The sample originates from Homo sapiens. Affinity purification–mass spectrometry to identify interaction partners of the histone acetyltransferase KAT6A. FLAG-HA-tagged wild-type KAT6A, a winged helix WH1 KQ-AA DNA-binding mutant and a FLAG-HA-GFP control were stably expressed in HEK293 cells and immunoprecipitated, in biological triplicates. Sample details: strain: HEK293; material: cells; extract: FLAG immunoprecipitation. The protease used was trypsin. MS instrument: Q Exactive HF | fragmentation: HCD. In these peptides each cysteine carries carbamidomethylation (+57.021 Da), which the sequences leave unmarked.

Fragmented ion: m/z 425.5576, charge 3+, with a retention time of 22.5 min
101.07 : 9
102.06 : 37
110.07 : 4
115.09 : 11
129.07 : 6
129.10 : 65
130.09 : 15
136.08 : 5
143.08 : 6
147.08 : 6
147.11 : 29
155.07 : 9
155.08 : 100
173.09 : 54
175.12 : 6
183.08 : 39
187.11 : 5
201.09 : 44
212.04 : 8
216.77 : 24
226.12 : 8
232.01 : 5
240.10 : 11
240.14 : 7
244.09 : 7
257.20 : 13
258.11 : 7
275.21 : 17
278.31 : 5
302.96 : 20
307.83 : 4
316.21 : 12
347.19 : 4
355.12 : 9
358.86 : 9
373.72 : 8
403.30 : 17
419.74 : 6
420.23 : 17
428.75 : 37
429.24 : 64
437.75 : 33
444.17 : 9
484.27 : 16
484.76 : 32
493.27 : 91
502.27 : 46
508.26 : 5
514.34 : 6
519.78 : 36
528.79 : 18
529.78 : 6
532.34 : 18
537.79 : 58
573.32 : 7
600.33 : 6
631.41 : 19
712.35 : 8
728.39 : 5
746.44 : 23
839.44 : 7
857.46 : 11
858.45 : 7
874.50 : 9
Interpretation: EAAEQDVEKKK [0.99]
Molecular formula: C53H91N15O21
Share of listed intensity explained: 68%
Protein: Large ribosomal subunit protein eL13 (RPL13, P26373)
Protein's organism: Homo sapiens
Stretches of unproven order: none
Annotated peaks: 147.11 y1 | 275.21 y2 | 403.30 y3 | 532.34 y4 | 631.41 y5 | 316.21 y5^2+ | 746.44 y6 | 373.72 y6^2+ | 874.50 y7 | 437.75 y7^2+ | 502.27 y8^2+ | 537.79 y9^2+ | 358.86 y9^3+ | 573.32 y10^2+ | 201.09 b2 | 129.10 y1-H2O | 130.09 y1-NH3 | 257.20 y2-H2O | 514.34 y4-H2O | 428.75 y7-H2O^2+ | 429.24 y7-NH3^2+ | 493.27 y8-H2O^2+ | 528.79 y9-H2O^2+ | 183.08 b2-H2O | 102.06 a1 | 173.09 a2 | 115.09 internal-AA-CO | 143.08 internal-AA | 240.10 internal-EQ-H2O | 244.09 internal-QD | 258.11 internal-EQ | 444.17 internal-AEQD | 101.07 imm(Q)